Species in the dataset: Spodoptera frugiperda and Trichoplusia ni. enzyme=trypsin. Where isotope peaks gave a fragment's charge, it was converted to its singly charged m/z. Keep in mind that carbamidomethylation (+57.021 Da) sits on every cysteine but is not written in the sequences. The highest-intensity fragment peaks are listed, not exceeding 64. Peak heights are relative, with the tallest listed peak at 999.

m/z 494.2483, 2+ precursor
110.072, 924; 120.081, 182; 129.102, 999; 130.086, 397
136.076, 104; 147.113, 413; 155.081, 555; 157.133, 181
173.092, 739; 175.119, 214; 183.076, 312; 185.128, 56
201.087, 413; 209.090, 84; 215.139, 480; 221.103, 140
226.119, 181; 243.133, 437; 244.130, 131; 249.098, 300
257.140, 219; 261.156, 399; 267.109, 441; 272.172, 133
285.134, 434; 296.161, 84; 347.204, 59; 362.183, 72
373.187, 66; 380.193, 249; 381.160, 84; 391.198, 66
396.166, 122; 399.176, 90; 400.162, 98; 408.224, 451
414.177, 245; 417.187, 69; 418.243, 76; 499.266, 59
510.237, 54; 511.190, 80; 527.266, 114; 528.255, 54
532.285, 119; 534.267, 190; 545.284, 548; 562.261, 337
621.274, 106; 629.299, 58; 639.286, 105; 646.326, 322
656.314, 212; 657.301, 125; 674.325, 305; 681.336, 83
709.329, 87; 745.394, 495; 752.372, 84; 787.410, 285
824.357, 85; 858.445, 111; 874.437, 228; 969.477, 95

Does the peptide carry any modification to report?
None.

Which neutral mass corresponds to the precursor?
The m/z less the proton mass (1.00728), all multiplied by 2, is 986.482 Da.

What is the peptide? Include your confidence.
EALEHFNK
Reliability: secure, 99%

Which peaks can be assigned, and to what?
110.072 [imm H] | 120.081 [imm F] | 129.102 [y1-H2O] | 130.086 [y1-NH3] | 147.113 [y1] | 157.133 [internal AL-CO] | 173.092 [a2] | 183.076 [b2-H2O] | 185.128 [internal AL] | 201.087 [b2] | 215.139 [internal LE-CO] | 243.133 [internal LE] | 244.130 [y2-NH3] | 249.098 [internal EH-H2O] | 257.140 [internal HF-CO] | 261.156 [y2] | 267.109 [internal EH] | 285.134 [internal HF] | 296.161 [b3-H2O] | 362.183 [internal LEH-H2O] | 380.193 [internal LEH] | 391.198 [y3-NH3] | 396.166 [internal EHF-H2O] | 399.176 [internal HFN] | 408.224 [y3] | 414.177 [internal EHF] | 528.255 [y4-NH3] | 545.284 [y4] | 562.261 [b5-H2O] | 656.314 [y5-H2O] | 657.301 [y5-NH3] | 674.325 [y5] | 709.329 [b6-H2O] | 787.410 [y6] | 824.357 [b7-NH3] | 858.445 [y7]

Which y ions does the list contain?
y1, y2, y3, y4, y5, y6 and y7.

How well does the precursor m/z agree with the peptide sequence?
Referenced to the computed m/z of 494.2483, the error is -0.1 ppm.

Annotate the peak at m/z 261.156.
m/z 261.156 = y2; the last 2 residues (NK), charge 1+.

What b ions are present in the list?
b2.